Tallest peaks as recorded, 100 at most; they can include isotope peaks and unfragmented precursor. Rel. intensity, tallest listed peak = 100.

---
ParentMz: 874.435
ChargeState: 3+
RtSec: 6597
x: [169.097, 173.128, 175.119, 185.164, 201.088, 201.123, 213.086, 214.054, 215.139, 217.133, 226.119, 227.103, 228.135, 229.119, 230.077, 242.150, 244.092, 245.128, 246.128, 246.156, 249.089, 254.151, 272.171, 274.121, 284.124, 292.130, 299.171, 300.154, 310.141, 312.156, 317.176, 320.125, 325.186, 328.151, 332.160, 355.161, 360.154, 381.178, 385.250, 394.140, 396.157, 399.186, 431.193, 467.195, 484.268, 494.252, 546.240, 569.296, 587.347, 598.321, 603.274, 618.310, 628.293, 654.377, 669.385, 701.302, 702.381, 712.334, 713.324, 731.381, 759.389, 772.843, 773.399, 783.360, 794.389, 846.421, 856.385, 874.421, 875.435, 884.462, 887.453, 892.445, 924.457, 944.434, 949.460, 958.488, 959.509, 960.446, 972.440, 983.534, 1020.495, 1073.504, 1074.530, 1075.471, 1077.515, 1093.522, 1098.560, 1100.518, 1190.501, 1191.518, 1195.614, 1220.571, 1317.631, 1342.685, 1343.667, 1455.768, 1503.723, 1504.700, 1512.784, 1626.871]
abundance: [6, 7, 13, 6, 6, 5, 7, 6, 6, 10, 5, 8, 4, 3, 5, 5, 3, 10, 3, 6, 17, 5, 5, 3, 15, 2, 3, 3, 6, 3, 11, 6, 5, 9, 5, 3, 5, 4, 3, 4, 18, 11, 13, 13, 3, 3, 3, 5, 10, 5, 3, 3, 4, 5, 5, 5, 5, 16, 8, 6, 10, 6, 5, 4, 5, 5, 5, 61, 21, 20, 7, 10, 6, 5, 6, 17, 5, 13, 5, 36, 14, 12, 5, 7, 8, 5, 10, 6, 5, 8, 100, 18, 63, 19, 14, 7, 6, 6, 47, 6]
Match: TM(+15.99)FAMPETAIGLFPDVGASHFLPR, almost certain
Mods: oxidation on M2; Calculated mass: 2620.2818 Da; Share of listed intensity explained: 37%; Bond coverage: 14 of 23; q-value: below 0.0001
Annotated peaks: 1195.614 is y11; 1512.784 is y14; 983.534 is y9; 884.462 is y8; 1342.685 is y12; 396.157 is b3; 249.089 is b2; 175.119 is y1; 467.195 is b4; 399.186 is int. PETA; 1098.560 is y10; 328.151 is int. PET; 1455.768 is y13; 310.141 is int. PET-H2O; 360.154 is int. FPD; 242.150 is int. AIG; 272.171 is y2; 332.160 is b3-CH4SO; 598.321 is y11++; 669.385 is y5; 228.135 is int. VGA; 312.156 is int. PDV; 385.250 is y3

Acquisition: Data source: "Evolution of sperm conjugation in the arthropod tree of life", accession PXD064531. Experimental condition: organism: Cuerna striata; material: spermatostyles (pooled from several males); extract: SDS-PAGE gel slice, in-gel tryptic digest; fraction: gel slice 4. Peptides were produced with trypsin as the protease. Spectrometer: Orbitrap Fusion Lumos.